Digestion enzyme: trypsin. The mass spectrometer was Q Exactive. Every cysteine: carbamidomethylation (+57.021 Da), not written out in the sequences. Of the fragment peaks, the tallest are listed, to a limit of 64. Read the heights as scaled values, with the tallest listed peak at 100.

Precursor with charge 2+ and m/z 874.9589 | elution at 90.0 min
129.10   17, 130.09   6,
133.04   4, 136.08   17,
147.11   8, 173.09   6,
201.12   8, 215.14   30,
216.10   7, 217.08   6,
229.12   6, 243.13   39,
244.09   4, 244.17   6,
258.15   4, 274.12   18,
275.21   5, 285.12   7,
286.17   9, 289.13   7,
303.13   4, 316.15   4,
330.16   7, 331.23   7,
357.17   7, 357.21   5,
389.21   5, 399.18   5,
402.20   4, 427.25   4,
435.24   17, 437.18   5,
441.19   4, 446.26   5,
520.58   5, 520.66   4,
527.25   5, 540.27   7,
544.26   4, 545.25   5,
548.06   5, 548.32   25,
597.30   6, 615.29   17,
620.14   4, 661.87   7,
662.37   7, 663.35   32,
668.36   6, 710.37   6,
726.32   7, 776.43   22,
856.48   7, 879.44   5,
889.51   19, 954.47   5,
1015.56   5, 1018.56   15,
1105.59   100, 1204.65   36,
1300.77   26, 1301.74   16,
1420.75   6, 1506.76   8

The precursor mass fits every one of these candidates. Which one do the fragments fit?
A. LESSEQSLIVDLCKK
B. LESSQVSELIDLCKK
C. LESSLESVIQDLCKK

Final answer: B, LESSQVSELIDLCKK. The b and y ions that match come to 9 for A, 14 for B and 9 for C.

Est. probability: 0.99
Explained peaks:
m/z 129.10: y1-H2O
m/z 130.09: y1-NH3
m/z 133.04: imm(C(cam))
m/z 147.11: y1
m/z 201.12: internal ID-CO
m/z 215.14: a2
m/z 216.10: internal SQ
m/z 217.08: internal ES
m/z 229.12: internal ID
m/z 243.13: b2
m/z 274.12: internal LC
m/z 275.21: y2
m/z 285.12: internal SSQ-H2O
m/z 289.13: internal CK
m/z 303.13: internal SSQ
m/z 316.15: internal VSE
m/z 330.16: b3
m/z 399.18: b4-H2O
m/z 402.20: internal SSQV
m/z 435.24: y3
m/z 527.25: b5-H2O
m/z 545.25: b5
m/z 548.32: y4
m/z 663.35: y5
m/z 776.43: y6
m/z 889.51: y7
m/z 1018.56: y8
m/z 1105.59: y9
m/z 1204.65: y10
m/z 1506.76: y13